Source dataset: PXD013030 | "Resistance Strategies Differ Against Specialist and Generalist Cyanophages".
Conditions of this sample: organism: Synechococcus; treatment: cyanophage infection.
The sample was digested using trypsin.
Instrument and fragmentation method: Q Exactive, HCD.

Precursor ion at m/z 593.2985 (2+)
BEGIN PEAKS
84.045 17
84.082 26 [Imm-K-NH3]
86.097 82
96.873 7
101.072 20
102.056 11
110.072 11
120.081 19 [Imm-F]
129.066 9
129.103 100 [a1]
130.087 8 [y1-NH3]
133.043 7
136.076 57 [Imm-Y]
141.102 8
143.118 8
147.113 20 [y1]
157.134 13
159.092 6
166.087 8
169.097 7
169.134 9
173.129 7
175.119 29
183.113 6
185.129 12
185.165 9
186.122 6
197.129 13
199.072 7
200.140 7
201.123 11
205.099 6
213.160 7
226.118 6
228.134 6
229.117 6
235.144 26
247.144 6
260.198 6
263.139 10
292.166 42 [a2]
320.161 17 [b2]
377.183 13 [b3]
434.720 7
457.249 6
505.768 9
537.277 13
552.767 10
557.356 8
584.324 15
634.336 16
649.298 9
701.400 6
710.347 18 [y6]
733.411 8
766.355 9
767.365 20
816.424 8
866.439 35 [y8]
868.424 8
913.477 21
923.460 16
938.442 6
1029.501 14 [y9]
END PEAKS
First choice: [Carbamidomethyl]-VYGVSTNNFK
Certainty: 0.70
Measured neutral mass: 1184.582 Da